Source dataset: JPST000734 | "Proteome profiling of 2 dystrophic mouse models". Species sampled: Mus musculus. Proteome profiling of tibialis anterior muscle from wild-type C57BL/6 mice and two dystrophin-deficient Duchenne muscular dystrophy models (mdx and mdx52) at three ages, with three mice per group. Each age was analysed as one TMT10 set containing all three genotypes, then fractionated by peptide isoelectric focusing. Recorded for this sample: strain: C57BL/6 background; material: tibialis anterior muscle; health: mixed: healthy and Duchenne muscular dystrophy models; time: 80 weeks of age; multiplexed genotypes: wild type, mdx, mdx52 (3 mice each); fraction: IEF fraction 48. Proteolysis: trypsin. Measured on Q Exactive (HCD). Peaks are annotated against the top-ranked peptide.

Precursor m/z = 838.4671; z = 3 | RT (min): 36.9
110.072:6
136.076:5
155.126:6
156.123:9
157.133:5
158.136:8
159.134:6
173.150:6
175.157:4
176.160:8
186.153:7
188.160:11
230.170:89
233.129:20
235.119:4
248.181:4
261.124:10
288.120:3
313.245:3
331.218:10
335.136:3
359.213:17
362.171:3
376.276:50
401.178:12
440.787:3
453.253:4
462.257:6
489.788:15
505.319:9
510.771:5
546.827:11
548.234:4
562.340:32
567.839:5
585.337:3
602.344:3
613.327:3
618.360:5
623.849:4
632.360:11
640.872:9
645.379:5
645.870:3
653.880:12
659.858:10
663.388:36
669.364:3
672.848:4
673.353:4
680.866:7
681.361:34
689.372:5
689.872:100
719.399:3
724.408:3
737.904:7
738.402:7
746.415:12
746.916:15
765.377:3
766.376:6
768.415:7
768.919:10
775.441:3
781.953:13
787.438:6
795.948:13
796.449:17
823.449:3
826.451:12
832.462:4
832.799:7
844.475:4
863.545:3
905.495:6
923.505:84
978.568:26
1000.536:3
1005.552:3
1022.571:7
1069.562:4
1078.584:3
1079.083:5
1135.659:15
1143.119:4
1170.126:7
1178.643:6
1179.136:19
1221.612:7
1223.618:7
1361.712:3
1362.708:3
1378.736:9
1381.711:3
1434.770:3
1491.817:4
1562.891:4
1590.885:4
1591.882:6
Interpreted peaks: 376.28 [y1+ +K(+229.16)], 505.32 [y2+ +E], 562.34 [y3+ +G], 663.39 [y4+ +T], 826.45 [y5+ +Y], 923.51 [y6+ +P], 462.26 [y6++], 1022.57 [y7+ +V], 1135.66 [y8+ +L], 768.42 [y11++ +RED], 359.21 [b1+ +(+229.16)-E], 863.55 [b3+ +FK(+229.16)], 978.57 [b4+ +D], 489.79 [b4++], 567.84 [b5++ +R], 632.36 [b6++ +E], 1378.74 [b7+ +D], 689.87 [b7++], 1491.82 [b8+ +L], 746.42 [b8++], 1590.89 [b9+ +V], 795.95 [b9++], 844.48 [b10++ +P], 1069.56 [b14++], 645.38 [y4-H2O+], 905.50 [y6-H2O+], 453.25 [y6-H2O++], 1005.55 [y7-NH3+], 1362.71 [y10-NH3+], 623.85 [b6-NH3++], 1361.71 [b7-NH3+], 680.87 [b7-H2O++], 681.36 [b7-NH3++], 737.90 [b8-NH3++], 787.44 [b9-NH3++], 331.22 [a1+], 1562.89 [a9+], 832.46 [precursor-H2O+++], 832.80 [precursor-NH3+++], 233.13 [int(PY-CO)], 261.12 [int(PY)], 288.12 [int(TGE)], 362.17 [int(PYT)], 401.18 [int(DRE)], 548.23 [int(PYTGE)], 136.08 [Imm-Y], 230.17 [intact tag], 738.40 [b8-NH3++ 13C], 746.92 [b8++ 13C], 768.92 [y11++ 13C], 796.45 [b9++ 13C], 1591.88 [b9+ 13C]
Suggested sequence: (+229.16)-EFK(+229.16)DREDLVPYTGEK(+229.16)
Confidence in the match: 99%
Chemical formula: C105[13C]12H184N23[15N]3O34
Calculated mass: 2512.3782 Da
Mass error: +0.5 ppm
Intensity explained: 74%
Bond coverage: 13 of 14
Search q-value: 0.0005
Stretches of unproven order: F2-K3